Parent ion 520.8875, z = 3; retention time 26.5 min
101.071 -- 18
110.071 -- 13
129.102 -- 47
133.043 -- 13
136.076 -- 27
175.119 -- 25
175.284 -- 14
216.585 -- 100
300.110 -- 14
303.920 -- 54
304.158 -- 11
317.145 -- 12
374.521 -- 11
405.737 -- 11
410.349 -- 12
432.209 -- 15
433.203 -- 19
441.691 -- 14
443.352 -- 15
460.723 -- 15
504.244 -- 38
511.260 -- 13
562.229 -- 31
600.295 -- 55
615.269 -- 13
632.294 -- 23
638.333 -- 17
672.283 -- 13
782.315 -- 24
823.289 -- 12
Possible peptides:
* M[Oxidation]REEYGM[Oxidation]QAEER, probability 99%
Modifications: oxidation on M1 and oxidation on M7
Molecular formula: C61H97N19O25S2
Precursor error: +4.0 ppm
Share of listed intensity explained: 33%
Cleavages seen: 7 of 11
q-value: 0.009
Measured neutral mass: 1559.641 Da
Matched peaks:
101.071 -- 18 <imm(Q)>
110.071 -- 13 <?>
129.102 -- 47 <?>
133.043 -- 13 <?>
136.076 -- 27 <imm(Y)>
175.119 -- 25 <y1>
175.284 -- 14 <?>
216.585 -- 100 <?>
300.110 -- 14 <?>
303.920 -- 54 <?>
304.158 -- 11 <y2>
317.145 -- 12 <?>
374.521 -- 11 <?>
405.737 -- 11 <?>
410.349 -- 12 <?>
432.209 -- 15 <?>
433.203 -- 19 <y3>
441.691 -- 14 <?>
443.352 -- 15 <?>
460.723 -- 15 <?>
504.244 -- 38 <y4>
511.260 -- 13 <?>
562.229 -- 31 <b4>
600.295 -- 55 <?>
615.269 -- 13 <y5-NH3>
632.294 -- 23 <y5>
638.333 -- 17 <?>
672.283 -- 13 <?>
782.315 -- 24 <b6>
823.289 -- 12 <?>

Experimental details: The sample material stems from Mus musculus. Conditions of this sample: genotype: wild type; health: healthy. Enzyme used for proteolysis: trypsin. Acquisition details: instrument Q Exactive HF-X, fragmentation HCD.